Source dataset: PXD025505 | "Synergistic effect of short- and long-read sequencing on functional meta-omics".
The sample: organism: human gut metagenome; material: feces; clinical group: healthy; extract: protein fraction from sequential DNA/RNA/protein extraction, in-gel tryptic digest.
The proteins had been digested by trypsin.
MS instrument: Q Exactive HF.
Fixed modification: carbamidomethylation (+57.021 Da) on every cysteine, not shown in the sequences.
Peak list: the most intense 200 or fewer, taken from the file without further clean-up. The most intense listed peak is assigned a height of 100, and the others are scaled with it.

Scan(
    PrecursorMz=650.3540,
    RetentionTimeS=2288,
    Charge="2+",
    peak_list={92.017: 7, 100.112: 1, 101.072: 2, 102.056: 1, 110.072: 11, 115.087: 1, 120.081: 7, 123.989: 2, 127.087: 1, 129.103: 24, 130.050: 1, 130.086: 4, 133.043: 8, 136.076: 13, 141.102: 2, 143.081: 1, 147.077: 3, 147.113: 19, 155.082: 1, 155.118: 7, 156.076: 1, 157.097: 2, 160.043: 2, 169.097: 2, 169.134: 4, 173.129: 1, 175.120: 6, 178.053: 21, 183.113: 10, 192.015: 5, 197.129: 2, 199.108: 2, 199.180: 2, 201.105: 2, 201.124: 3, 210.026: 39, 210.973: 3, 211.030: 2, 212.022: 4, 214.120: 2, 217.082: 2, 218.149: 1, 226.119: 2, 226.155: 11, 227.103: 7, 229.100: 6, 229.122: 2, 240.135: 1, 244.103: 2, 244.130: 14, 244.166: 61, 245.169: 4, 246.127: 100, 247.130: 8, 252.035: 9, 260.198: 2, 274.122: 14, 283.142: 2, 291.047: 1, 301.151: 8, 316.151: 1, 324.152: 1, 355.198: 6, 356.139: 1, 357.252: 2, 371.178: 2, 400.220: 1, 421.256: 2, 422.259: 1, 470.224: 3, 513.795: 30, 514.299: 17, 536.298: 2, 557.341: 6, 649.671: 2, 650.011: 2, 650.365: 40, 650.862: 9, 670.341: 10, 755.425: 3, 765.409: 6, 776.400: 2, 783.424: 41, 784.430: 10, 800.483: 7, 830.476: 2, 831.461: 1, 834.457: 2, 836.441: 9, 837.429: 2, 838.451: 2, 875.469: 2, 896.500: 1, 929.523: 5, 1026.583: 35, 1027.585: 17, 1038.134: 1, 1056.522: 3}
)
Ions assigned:
- 147.113: y1+ +K
- 244.166: y2+ +P
- 357.252: y3+ +L
- 800.483: y7+
- 929.523: y8+ +E
- 1026.583: y9+ +P
- 513.795: y9++
- 274.122: b2+ +CL
- 371.178: b3+ +P
- 1056.522: b9+
- 129.103: y1-H2O+
- 130.086: y1-NH3+
- 226.155: y2-H2O+
- 133.043: a1+
- 246.127: a2+
- 173.129: int. SL-CO
- 183.113: int. SL-H2O
- 199.108: int. PE-CO
- 201.124: int. SL
- 227.103: int. PE
- 244.130: int. KD
- 316.151: int. DSL
- 355.198: int. PEK
- 470.224: int. PEKD
- 670.341: int. PEKDSL
- 102.056: Imm-E
- 245.169: y2+ iso1
- 247.130: a2+ iso1
- 514.299: y9++ iso1
- 1027.585: y9+ iso1
ID: CLPEKDSLLPK
Chance of being right: 98%
Modifications: only the fixed ones; Formula: C57H98N14O18S; Precursor neutral mass: 1298.693 Da; Residues the ladder does not order: C1-L2, K5-L8